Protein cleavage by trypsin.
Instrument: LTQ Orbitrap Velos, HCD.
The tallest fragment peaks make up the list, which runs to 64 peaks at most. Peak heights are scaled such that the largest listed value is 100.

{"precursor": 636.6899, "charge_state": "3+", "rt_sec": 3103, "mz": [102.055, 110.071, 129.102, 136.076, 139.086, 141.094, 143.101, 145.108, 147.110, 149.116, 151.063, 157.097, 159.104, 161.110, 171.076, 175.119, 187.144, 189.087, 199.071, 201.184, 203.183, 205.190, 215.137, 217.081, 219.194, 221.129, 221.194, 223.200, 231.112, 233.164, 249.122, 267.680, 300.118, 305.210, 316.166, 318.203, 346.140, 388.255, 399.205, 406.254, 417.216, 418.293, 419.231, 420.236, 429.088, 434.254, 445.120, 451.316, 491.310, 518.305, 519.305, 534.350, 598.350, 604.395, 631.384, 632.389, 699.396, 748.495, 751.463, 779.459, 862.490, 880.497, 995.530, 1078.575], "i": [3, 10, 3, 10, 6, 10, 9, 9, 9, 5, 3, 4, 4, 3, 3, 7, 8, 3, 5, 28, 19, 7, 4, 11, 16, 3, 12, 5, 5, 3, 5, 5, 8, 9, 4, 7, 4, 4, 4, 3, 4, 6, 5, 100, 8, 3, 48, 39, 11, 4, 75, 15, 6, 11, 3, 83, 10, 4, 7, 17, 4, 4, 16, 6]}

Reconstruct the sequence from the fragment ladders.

The precursor, m/z 636.6899 with charge state 3+, has neutral mass 1907.048 Da.

The y ladder begins at 19.018 (water plus a proton) and is read from the C-terminus:
y1 451.316: +432.298 = K(+304.21)
y2 598.350: +147.034 = M(+15.99)
y3 699.396: +101.046 = T
The whole peptide (MH+) lies 1208.66 above the last y ion, matching an open gap

In the b series, reading runs from the N-terminus and begins at a proton (1.007):
b1 420.236: +419.229 = D with the terminal +304.21
b2 519.305: +99.069 = V
b3 632.389: +113.084 = L/I
b4 779.459: +147.070 = F
b5 880.497: +101.038 = T
b6 995.530: +115.033 = D

The complement of y 699.396 lies 214.14 from b 995.530: a gap that could be L/I + T

These singly charged ions give only part of the sequence: [+304.2054]-DVLFTD[gap 214.14]TM[+15.9949]K[+304.2054]. L = Leu or Ile.

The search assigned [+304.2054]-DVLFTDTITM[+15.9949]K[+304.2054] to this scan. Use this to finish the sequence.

- TI: calculated 214.132, observed 214.14
Its calculated mass is 1907.054 Da, and the precursor gives 1907.048.

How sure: 0.99
Peaks accounted for:
- int(TI-CO), 187.144
- int(TD-CO), 189.087
- int(TD-H2O), 199.071
- int(TI), 215.137
- int(TD), 217.081
- int(FT-CO), 221.129
- int(FT-H2O), 231.112
- int(FT), 249.122
- tag ion, 305.210
- b1+, 420.236
- y1+, 451.316
- a2+, 491.310
- b2+, 519.305
- y2-CH4SO+, 534.350
- y2+, 598.350
- a3+, 604.395
- b3+, 632.389
- y3+, 699.396
- a4+, 751.463
- b4+, 779.459
- b5-H2O+, 862.490
- b5+, 880.497
- b6+, 995.530
- b7-H2O+, 1078.575